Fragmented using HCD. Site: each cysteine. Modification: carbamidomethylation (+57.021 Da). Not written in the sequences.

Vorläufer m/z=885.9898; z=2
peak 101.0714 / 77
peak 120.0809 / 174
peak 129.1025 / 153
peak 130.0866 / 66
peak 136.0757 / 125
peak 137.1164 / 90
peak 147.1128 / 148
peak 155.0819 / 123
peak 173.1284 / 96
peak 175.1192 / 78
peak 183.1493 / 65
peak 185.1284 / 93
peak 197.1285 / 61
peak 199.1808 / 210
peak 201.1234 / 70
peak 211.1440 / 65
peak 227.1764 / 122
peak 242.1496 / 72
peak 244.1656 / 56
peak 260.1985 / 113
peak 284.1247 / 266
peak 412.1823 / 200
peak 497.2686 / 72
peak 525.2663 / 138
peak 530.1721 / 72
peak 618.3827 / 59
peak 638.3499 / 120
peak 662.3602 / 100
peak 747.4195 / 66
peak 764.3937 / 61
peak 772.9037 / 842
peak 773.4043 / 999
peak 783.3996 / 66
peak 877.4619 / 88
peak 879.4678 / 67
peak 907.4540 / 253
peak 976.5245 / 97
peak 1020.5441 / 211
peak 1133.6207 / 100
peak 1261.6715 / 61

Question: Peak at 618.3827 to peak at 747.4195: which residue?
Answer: The gap is 129.0368, which matches glutamate (E), residue mass 129.0426.

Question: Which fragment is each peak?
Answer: 773.4043 (y14++ iso1), 772.9037 (y14++), 284.1247 (internal-PGE), 907.4540 (y8), 1020.5441 (y9), 199.1808 (a2), 412.1823 (internal-PGEQ), 129.1025 (y1-H2O), 147.1128 (y1), 525.2663 (internal-PGEQL), 155.0819 (internal-PG), 227.1764 (b2), 638.3499 (b6), 260.1985 (y2), 1133.6207 (y10), 173.1284 (internal-TV-CO), 877.4619 (p-NH3++), 101.0714 (imm Q), 242.1496 (internal-QL), 201.1234 (internal-TV), 747.4195 (y7), 130.0866 (y1-NH3), 183.1493 (internal-LP-CO), 211.1440 (internal-LP), 764.3937 (y14-NH3++), 1261.6715 (y11), 618.3827 (y6)

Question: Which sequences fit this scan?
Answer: LLPGEQLLCEASTVLK
Confidence in the match: very strong, 99%
Runners-up: none

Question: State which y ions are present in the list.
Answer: y1, y2, y6, y7, y8, y9, y10, y11 and y14.

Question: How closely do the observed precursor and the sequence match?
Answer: The mass error is +3.0 ppm, as the calculated m/z is 885.9871.

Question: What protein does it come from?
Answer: Myotubularin-related protein 12 (MTMR12, Q9C0I1), residues 45 to 60.